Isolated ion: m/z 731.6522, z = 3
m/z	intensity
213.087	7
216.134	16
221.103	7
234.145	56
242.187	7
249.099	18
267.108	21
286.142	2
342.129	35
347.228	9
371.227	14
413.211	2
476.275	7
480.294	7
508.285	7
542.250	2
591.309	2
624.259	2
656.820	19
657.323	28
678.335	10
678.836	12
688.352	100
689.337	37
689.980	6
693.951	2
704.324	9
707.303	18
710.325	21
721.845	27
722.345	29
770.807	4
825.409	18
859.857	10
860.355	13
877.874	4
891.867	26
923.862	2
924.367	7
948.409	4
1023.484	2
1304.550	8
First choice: LKEHM[Oxidation]QYC[Carbamidomethyl]M[Oxidation]DHPDEISK
Confidence in the match: very strong
Could also be: -
Backbone bonds with an ion: 10 of 16
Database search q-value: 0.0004
Order not shown by the fragments: L1-K2, M5-Y7, C8-D10, S16-K17
Fragment matches:
234.145  y2
347.228  y3
476.275  y4
591.309  y5
688.352  y6
825.409  y7
413.211  y7(2+)
624.259  y10(2+)
242.187  b2
371.227  b3
508.285  b4
923.862  b14(2+)
216.134  y2-H2O
480.294  a4
710.325  p-CH4SO(3+)
342.129  internal PDE
542.250  internal PDEIS

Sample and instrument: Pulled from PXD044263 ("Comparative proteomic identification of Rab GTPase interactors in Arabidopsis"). Taxon: Arabidopsis thaliana. Sample conditions: strain: Col-0; material: roots; treatment: naphthyl acetic acid; dose: 5 µM; time: 3 days after treatment (17 days growth); medium: 0.3x Murashige and Skoog, 1% sucrose, liquid; extract: anti-GFP co-immunoprecipitation of crosslinked microsomes. The digest was prepared with trypsin. Source instrument: Q Exactive.